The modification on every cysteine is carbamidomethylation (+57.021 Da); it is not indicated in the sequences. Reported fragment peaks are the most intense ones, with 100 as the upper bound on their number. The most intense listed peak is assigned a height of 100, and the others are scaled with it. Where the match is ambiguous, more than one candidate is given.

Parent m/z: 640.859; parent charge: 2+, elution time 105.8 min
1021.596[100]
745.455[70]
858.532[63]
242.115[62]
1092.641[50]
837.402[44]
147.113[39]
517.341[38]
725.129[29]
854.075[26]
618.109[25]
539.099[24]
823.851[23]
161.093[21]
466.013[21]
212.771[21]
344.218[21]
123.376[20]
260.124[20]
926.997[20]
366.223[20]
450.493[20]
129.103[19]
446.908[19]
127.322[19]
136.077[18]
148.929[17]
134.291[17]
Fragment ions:
147.113 y1 +K
517.341 y5
745.455 y6 +K[Succinyl]
858.532 y7 +L
1021.596 y8 +Y
1092.641 y9 +A
260.124 b3 +TSA
129.103 y1-H2O
242.115 b3-H2O
161.093 a2
136.077 immonium Y
Suggested sequence: TSAYLK[Succinyl]SGLLK, secure
Elemental formula: C58H97N13O19 | Monoisotopic mass: 1279.7024 Da | Share of listed intensity explained: 57% | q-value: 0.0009 | Protein's organism: Saccharomyces cerevisiae | Measured neutral mass: 1279.703 Da | Order not fixed by the main ion series: T1-S2, S7-L10

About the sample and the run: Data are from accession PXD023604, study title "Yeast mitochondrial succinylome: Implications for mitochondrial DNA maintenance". The sample was taken from Saccharomyces cerevisiae. The study maps lysine succinylation of proteins in purified mitochondria of Saccharomyces cerevisiae. Mitoplasts from wild type and an LSC1 deletion strain (succinyl-CoA ligase subunit) were analysed in biological triplicates, with anti-succinyllysine enrichment and a protein background aliquot. The sample: material: mitochondria (mitoplasts); genotype: wild type; extract: anti-succinyllysine enrichment. Digestion protease: trypsin. Measured on LTQ Orbitrap Elite (HCD).